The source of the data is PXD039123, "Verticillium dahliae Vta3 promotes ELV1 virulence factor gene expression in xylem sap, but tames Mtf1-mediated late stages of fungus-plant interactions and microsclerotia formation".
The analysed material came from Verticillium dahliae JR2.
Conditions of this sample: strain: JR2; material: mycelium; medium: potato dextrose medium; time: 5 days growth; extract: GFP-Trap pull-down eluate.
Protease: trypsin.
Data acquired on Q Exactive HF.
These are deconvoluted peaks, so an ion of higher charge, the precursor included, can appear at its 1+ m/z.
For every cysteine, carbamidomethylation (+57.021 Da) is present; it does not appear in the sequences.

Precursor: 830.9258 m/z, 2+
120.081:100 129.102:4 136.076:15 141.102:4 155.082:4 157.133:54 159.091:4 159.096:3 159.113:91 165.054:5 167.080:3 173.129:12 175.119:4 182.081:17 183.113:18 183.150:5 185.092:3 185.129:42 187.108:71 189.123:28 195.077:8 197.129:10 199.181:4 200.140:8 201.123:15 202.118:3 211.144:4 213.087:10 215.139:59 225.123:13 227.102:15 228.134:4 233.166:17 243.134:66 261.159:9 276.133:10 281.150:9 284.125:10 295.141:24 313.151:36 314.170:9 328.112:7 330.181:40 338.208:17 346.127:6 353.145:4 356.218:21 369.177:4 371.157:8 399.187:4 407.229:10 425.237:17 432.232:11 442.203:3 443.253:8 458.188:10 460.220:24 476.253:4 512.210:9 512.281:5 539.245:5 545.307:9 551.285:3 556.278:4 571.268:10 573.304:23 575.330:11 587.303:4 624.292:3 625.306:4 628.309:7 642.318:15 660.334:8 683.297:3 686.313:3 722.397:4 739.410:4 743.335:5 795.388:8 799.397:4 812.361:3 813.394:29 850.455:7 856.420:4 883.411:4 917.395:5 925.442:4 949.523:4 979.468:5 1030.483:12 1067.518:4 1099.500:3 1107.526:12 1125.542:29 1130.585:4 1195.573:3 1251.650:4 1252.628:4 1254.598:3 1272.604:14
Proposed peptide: EILSSGPEPSQFISVA
Certainty: confident, 99%
Modifications: none
Molecular formula: C74H117N17O26
Theoretical neutral mass: 1659.8356 Da
Bonds covered: 8 of 15
Taxon: Verticillium dahliae
Measured neutral mass: 1659.837 Da
Assignments:
120.081	Imm-F
189.123	y2
215.139	a2
225.123	b2-H2O
243.134	b2
284.125	int GPE
295.141	int PSQ-H2O
313.151	int PSQ
338.208	b3-H2O
356.218	b3
371.157	int SGPE
425.237	b4-H2O
443.253	b4
460.220	int PSQF
476.253	int SQFI
539.245	int PEPSQ
573.304	int PSQFI
587.303	b6
660.334	int PSQFIS
686.313	int PEPSQF
795.388	b8-H2O
813.394	b8
979.468	b10-H2O
1107.526	b11-H2O
1125.542	b11
1254.598	b12-H2O
1272.604	b12